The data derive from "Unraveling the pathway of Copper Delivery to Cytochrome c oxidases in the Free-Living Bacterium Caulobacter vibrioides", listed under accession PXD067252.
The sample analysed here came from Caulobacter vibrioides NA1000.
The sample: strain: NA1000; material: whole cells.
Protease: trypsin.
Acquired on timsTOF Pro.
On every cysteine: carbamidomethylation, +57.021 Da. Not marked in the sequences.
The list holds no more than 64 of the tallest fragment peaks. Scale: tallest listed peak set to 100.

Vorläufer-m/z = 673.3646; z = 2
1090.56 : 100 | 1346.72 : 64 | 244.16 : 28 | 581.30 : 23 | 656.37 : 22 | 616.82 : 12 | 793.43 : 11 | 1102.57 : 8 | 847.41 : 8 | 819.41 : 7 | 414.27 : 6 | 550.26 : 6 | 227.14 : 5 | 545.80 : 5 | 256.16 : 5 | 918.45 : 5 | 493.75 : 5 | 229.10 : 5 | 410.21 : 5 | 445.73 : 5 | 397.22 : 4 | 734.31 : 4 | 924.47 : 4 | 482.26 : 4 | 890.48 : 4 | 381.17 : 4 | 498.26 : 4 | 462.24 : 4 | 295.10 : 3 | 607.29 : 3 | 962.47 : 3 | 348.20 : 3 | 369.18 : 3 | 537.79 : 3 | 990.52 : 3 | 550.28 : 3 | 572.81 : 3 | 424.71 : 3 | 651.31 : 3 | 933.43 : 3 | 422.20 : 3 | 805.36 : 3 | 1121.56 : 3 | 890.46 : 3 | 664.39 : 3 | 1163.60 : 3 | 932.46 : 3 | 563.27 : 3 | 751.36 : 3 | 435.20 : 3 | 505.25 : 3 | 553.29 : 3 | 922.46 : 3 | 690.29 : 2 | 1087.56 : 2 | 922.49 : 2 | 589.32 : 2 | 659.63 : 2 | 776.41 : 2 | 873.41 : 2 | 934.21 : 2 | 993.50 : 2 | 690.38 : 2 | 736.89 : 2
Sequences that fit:
1. LAAPAEHGGQGLPK - 0.99
Calculated mass: 1344.7150 Da | Bond coverage: 9 of 13 | Taxon: Caulobacter vibrioides
Labelled peaks:
| m/z | ion |
|---|---|
| 1090.56 | y11+ |
| 244.16 | y2+ |
| 581.30 | y12++ |
| 656.37 | y7+ |
| 616.82 | y13++ |
| 793.43 | y8+ |
| 1102.57 | b12+ |
| 414.27 | y4+ |
| 227.14 | y2-NH3+ |
| 256.16 | b3+ |
| 397.22 | y8++ |
| 369.18 | APAE internal |
| 932.46 | b10+ |
| 435.20 | PAEH internal |
| 553.29 | b6+ |
| 922.49 | y9+ |
| 776.41 | y8-NH3+ |
| 993.50 | y10+ |